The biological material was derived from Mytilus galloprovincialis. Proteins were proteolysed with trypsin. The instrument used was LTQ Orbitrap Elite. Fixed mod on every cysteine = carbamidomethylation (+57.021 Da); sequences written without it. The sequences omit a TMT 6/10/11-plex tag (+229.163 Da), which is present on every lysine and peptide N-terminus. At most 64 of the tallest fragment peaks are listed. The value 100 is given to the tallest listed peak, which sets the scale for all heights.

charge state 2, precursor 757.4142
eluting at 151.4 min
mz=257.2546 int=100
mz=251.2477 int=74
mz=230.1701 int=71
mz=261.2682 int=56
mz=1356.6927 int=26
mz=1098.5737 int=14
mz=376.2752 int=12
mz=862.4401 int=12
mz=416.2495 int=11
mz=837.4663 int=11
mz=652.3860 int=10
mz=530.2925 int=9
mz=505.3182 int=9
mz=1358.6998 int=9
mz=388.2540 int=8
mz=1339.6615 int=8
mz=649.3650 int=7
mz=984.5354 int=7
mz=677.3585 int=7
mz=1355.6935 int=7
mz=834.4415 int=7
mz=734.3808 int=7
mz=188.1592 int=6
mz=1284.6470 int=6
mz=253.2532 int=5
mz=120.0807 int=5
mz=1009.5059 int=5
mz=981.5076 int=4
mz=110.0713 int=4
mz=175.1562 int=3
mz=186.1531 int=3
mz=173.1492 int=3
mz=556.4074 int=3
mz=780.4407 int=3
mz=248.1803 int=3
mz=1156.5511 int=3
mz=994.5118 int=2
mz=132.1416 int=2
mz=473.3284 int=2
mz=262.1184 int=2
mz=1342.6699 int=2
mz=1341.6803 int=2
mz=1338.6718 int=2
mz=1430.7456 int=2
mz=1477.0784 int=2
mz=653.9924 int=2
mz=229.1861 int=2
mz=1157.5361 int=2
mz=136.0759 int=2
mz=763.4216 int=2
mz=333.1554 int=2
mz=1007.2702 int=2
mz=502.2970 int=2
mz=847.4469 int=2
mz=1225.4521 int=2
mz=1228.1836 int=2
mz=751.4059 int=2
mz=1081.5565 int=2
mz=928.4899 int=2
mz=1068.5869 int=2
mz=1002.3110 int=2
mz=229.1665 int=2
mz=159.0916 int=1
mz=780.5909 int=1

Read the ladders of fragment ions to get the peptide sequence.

The precursor ion (m/z 757.4142, charge 2+) has a neutral mass of 1512.814 Da.

y-ion ladder, read starting at the C-terminus, from H2O plus a proton (19.018):
y1 376.2752: +357.2574 = K(+229.16)
y2 505.3182: +129.0430 = E
y3 652.3860: +147.0678 = F
y4 780.4407: +128.0547 = Q
y5 837.4663: +57.0256 = G
y6 984.5354: +147.0691 = F
y7 1098.5737: +114.0383 = N
Going from the last y ion to the whole peptide (MH+): 415.25 = W with the terminal +229.16

b fragments, read from the N-terminus, starting with one proton (1.007):
b1 416.2495: +415.2422 = W with the terminal +229.16
b2 530.2925: +114.0430 = N
b3 677.3585: +147.0660 = F
b4 734.3808: +57.0223 = G
b5 862.4401: +128.0593 = Q
b6 1009.5059: +147.0658 = F
Taking water and the last b ion from MH+ leaves 486.30 = possibly E + K(+229.16) (order not shown)

The matched peptide reads WNFGQFEK and has a calculated mass of 1512.813 Da.

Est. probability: 99%
Peak identities: y1 at 376.28, y2 at 505.32, y3 at 652.39, y4 at 780.44, y5 at 837.47, y6 at 984.54, y7 at 1098.57, b1 at 416.25, b2 at 530.29, b3 at 677.36, b4 at 734.38, b5 at 862.44, b6 at 1009.51, y4-NH3 at 763.42, y7-NH3 at 1081.56, a1 at 388.25, a2 at 502.30, a3 at 649.37, a5 at 834.44, a6 at 981.51, int FGQ at 333.16, immonium F at 120.08, immonium W at 159.09, whole tag at 230.17